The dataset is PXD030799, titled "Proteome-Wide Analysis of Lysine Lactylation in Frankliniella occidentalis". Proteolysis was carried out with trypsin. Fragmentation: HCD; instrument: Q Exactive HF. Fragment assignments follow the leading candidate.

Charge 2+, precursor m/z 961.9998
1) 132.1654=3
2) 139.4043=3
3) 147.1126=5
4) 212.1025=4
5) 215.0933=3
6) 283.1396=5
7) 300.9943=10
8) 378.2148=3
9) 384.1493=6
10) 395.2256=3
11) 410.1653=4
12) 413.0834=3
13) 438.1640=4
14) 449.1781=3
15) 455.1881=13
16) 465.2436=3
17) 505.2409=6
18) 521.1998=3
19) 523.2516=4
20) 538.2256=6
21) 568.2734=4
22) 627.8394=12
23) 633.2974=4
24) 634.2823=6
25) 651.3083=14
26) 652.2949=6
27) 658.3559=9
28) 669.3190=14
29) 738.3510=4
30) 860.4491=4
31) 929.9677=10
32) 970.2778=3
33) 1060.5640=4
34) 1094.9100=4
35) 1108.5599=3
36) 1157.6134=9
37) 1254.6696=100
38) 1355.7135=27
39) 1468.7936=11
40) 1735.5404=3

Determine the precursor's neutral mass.
By the relation M = (m/z − 1.00728) × 2, M is 1921.985 Da.

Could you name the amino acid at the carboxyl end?
Residue: lysine (K).

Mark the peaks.
147.1126 y1 | 658.3559 y5 | 860.4491 y7 | 1060.5640 y8 | 1157.6134 y9 | 1254.6696 y10 | 627.8394 y10^2+ | 1355.7135 y11 | 1468.7936 y12 | 384.1493 b4 | 455.1881 b5 | 568.2734 b6 | 669.3190 b7 | 438.1640 b5-NH3 | 651.3083 b7-H2O | 652.2949 b7-NH3 | 212.1025 internal PN | 283.1396 internal PNA | 395.2256 internal PPK(lac)

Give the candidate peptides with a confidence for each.
DGPNALTPPK(lac)TTPEWVK
Estimated confidence: 90%

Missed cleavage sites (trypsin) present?
None were missed.

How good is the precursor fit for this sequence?
The theoretical m/z is 961.9965, which gives an error of +3.4 ppm.

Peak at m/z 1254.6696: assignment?
m/z: 1254.6696 | Ion: y10 | Description: the last 10 residues (PPKTTPEWVK), charge 1+

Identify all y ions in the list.
y1, y5, y7, y8, y9, y10, y11 and y12.